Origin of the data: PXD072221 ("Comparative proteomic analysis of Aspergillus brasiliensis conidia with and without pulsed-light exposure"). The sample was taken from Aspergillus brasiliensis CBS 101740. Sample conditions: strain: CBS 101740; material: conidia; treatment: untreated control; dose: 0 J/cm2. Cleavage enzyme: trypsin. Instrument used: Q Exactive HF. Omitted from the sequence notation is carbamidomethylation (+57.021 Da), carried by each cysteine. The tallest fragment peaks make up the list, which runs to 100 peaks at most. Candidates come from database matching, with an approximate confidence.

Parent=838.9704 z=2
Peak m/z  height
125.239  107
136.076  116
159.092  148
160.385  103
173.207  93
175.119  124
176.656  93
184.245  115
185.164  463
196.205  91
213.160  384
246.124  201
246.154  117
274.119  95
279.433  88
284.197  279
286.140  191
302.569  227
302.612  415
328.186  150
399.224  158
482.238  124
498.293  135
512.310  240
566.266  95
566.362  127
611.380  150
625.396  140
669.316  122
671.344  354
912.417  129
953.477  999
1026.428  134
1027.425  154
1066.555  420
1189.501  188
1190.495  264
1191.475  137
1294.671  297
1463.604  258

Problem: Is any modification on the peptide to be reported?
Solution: No, none to report.

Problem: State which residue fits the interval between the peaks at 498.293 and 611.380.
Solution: The spacing of 113.087 matches leucine or isoleucine (L/I), whose residue mass is 113.084.

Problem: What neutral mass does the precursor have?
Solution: 1675.926 Da, obtained as 2 × (m/z − 1.00728).

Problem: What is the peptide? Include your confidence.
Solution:
1. VLAVDLLNPAPQAEAR [very strong, 99%]

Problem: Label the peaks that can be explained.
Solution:
y1 +R: 175.12
y2 +A: 246.15
y6: 671.34
y9 +NPA: 953.48
y10 +L: 1066.56
y12 +DL: 1294.67
b2 +VL: 213.16
b3 +A: 284.20
b5 +VD: 498.29
b6 +L: 611.38
a2: 185.16
int. AVD: 286.14
int. VDL: 328.19
int. LAVD: 399.22

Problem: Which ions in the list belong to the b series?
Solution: b2, b3, b5 and b6.

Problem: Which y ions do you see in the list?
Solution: y1, y2, y6, y9, y10 and y12.

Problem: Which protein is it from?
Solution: 40S ribosomal protein S27 (ASPBRDRAFT_191493, A0A1L9V2T0), residues 398 to 413.

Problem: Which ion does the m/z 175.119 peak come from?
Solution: For m/z 175.119, the assignment is y1: the last residue (R), charge 1+.